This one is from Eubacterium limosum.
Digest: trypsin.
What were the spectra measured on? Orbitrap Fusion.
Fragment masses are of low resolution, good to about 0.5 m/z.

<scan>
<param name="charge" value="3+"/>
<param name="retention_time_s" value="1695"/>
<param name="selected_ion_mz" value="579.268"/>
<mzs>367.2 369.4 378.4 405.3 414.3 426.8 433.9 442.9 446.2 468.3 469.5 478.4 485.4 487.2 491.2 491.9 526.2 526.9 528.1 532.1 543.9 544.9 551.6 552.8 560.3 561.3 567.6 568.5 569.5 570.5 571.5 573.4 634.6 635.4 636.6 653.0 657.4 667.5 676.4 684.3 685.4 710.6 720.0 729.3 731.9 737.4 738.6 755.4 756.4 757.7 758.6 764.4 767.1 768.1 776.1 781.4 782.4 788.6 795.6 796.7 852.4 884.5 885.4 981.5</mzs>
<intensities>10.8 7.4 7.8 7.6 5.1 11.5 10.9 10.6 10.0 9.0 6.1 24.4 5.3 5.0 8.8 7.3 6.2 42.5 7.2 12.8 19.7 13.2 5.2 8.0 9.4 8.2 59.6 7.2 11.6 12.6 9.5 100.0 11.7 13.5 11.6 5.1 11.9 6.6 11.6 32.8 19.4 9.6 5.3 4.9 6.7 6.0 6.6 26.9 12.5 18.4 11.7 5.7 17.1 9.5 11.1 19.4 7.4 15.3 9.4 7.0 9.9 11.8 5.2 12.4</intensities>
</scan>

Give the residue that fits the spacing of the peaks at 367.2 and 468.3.
Peak-to-peak difference 101.1; matches threonine (T), residue mass 101.0.

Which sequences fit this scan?
ANIDYGFAEADTTYGK - 99%

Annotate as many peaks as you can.
367.2 -> y3 | 378.4 -> y7++ | 414.3 -> b4 | 426.8 -> b8++ | 442.9 -> y8++ | 468.3 -> y4 | 478.4 -> y9++ | 491.2 -> b9++ | 526.9 -> b10++ | 560.3 -> b5-NH3 | 573.4 -> p-H2O+++ | 676.4 -> b13-H2O++ | 684.3 -> y6 | 737.4 -> y7-H2O | 755.4 -> y7 | 756.4 -> y7 13C | 764.4 -> b7-NH3 | 767.1 -> b14++ or y14-H2O++ | 776.1 -> y14++ | 781.4 -> b7 | 782.4 -> b7 13C | 795.6 -> b15++ | 852.4 -> b8 | 884.5 -> y8 | 885.4 -> y8 13C | 981.5 -> b9